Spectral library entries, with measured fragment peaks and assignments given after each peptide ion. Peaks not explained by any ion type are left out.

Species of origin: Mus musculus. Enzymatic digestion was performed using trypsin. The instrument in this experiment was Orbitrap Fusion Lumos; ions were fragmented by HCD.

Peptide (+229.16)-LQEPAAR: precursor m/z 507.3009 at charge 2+
(141.1021, 25) (internal PA-CO);(157.1086, 18) (y1-H2O);(158.0924, 136) (y1-NH3);(169.0972, 48) (internal PA);(175.1189, 516) (y1);
(229.1295, 114) (y2-NH3);(230.1137, 14) (internal QE-CO);(230.1702, 468) (cleaved tag);(240.0981, 16) (internal QE-H2O);(240.1343, 63) (internal PAA);
(246.1560, 41) (y2);(258.1086, 47) (internal QE);(300.1668, 39) (y3-NH3);(315.2595, 126) (a1);(317.1934, 18) (y3);
(343.2544, 226) (b1);(355.1614, 14) (internal QEP);(396.2356, 16) (y4-H2O);(397.2195, 254) (y4-NH3);(414.2461, 743) (y4);
(443.3180, 41) (a2);(471.3130, 374) (b2);(498.2955, 32) (prec-H2O 2+);(498.7877, 34) (prec-NH3 2+);(525.2776, 25) (y5-H2O);
(526.2624, 17) (y5-NH3);(543.2889, 57) (y5);(572.3607, 266) (a3);(583.3287, 20) (b3-NH3);(600.3556, 999) (b3);
(653.3359, 31) (y6-H2O);(654.3206, 45) (y6-NH3);(671.3471, 276) (y6);(697.4080, 129) (b4);(740.4501, 208) (a5);
(750.4349, 21) (b5-H2O);(751.4165, 15) (b5-NH3);(768.4450, 451) (b5);(811.4867, 102) (a6);(839.4822, 127) (b6)
Certainty: high, 99%

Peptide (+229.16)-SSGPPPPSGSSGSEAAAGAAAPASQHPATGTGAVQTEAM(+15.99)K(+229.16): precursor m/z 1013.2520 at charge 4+
(169.0972, 76) (internal AP);(200.1029, 73) (internal AAG);(230.1701, 220) (cleaved tag);(271.1401, 86) (internal AAAG);(288.1190, 94) (internal SEA);
(376.2758, 232) (y1);(384.1878, 149) (internal PASQ);(404.2347, 83) (b2);(459.3136, 154) (y2-CH4SO);(461.2560, 999) (b3);
(521.2471, 427) (internal PASQH);(523.3118, 111) (y2);(530.3505, 202) (y3-CH4SO);(540.2980, 86) (b4-H2O);(558.3088, 794) (b4);
(594.3486, 152) (y3);(627.3674, 170) (a5);(655.3615, 613) (b5);(659.3932, 86) (y4-CH4SO);(723.3912, 124) (y4);
(724.4182, 105) (a6);(752.4141, 260) (b6);(760.4402, 158) (y5-CH4SO);(824.4392, 151) (y5);(840.4504, 96) (y15-CH4SO 2+);
(872.4497, 111) (y15 2+);(888.5009, 164) (y6-CH4SO);(908.5042, 73) (a8);(936.4982, 624) (b8);(952.4977, 177) (y6);
(975.5060, 72) (b9-H2O);(993.5203, 555) (b9);(1032.0400, 470) (y19-CH4SO 2+);(1052.5582, 74) (a10);(1055.0356, 91) (y19-H2O 2+);
(1058.6055, 94) (y8-CH4SO);(1064.0389, 354) (y19 2+);(1067.5591, 205) (y20-CH4SO 2+);(1080.5526, 499) (b10);(1099.5575, 184) (y20 2+);
(1103.0786, 132) (y21-CH4SO 2+);(1115.6259, 127) (y9-CH4SO);(1135.0782, 107) (y21 2+);(1149.5753, 88) (b11-H2O);(1167.1085, 306) (y23-CH4SO 2+);
(1179.6243, 99) (y9);(1199.1052, 323) (y23 2+);(1202.6267, 94) (y24-CH4SO 2+);(1224.6051, 198) (b12);(1234.6223, 135) (y24 2+);
(1273.6912, 175) (y11-CH4SO);(1311.6395, 150) (b13);(1337.6927, 108) (y11);(1374.7469, 101) (y12-CH4SO);(1438.7415, 152) (y12);
(1440.6798, 119) (b14);(1445.7786, 81) (y13-CH4SO);(1509.7798, 90) (y13);(1542.8326, 989) (y14-CH4SO);(1588.8184, 73) (y14-H2O);
(1606.8303, 672) (y14)
Certainty: high, 99%

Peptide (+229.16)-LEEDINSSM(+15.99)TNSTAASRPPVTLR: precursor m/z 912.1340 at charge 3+
(158.0924, 64) (y1-NH3);(175.1189, 439) (y1);(230.1701, 460) (cleaved tag);(288.2033, 56) (y2);(315.2595, 122) (a1);
(341.7163, 68) (y6 2+);(343.2545, 187) (b1);(444.3024, 69) (a2);(472.2974, 174) (b2);(534.3199, 123) (y10 2+);
(573.3454, 56) (a3);(601.3396, 156) (b3);(664.4152, 50) (y6-H2O);(665.3982, 128) (y6-NH3);(676.3754, 70) (y13-H2O 2+);
(682.4247, 704) (y6);(685.3812, 215) (y13 2+);(685.8823, 216) (y13 2+ isotope);(716.3665, 999) (b4);(735.9041, 69) (y14 2+);
(736.4063, 115) (y14 2+ isotope);(801.4553, 82) (a5);(821.4994, 67) (y7-NH3);(829.4506, 375) (b5);(890.8010, 316) (prec-CH4SO 3+);
(906.4645, 77) (prec-NH3 3+);(908.5307, 209) (y8-NH3);(915.4976, 98) (a6);(943.4932, 327) (b6);(979.5680, 263) (y9-NH3);
(1002.5276, 67) (a7);(1012.5131, 77) (b7-H2O);(1030.5251, 162) (b7);(1050.6050, 213) (y10-NH3);(1089.5637, 92) (a8);
(1099.5466, 95) (b8-H2O);(1117.5582, 111) (b8);(1151.6520, 155) (y11-NH3);(1164.5753, 72) (b20-H2O 2+);(1200.5889, 59) (b9-CH4SO);
(1201.5970, 61) (b9-CH4SO isotope);(1238.6852, 158) (y12-NH3);(1352.7249, 61) (y13-NH3);(1353.7305, 83) (y13-NH3 isotope);(1453.7728, 74) (y14-NH3);
(1454.7776, 106) (y14-NH3 isotope)
Certainty: high, 99%